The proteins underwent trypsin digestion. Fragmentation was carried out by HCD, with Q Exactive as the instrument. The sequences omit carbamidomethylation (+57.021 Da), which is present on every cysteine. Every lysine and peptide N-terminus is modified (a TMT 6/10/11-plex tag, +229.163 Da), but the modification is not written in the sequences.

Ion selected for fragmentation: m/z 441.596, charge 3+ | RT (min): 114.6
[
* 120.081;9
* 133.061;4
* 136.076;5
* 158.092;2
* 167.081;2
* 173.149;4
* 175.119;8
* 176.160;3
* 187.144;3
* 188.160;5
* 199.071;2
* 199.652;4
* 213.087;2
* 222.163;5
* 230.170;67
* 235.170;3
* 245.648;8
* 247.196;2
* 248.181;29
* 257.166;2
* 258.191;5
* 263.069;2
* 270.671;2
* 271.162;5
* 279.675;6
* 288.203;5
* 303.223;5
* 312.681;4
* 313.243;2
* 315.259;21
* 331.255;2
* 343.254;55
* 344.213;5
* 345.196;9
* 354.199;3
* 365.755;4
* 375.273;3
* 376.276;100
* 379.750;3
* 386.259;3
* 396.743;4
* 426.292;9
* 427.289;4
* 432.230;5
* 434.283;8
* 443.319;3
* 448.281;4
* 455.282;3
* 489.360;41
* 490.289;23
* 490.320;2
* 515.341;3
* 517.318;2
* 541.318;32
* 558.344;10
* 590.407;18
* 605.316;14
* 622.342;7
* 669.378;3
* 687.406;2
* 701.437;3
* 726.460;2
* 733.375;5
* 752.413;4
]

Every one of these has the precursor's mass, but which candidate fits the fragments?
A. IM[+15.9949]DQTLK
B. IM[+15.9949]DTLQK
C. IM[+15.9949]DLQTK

Answer: A (IM[+15.9949]DQTLK).

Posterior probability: 99%
Identified fragments:
* 230.170 = whole tag
* 263.069 = M[+15.9949]D internal
* 315.259 = a1
* 343.254 = b1
* 376.276 = y1
* 426.292 = b2-64
* 489.360 = y2
* 490.289 = b2
* 541.318 = b3-64
* 590.407 = y3
* 605.316 = b3
* 669.378 = b4-64
* 701.437 = y4-17
* 733.375 = b4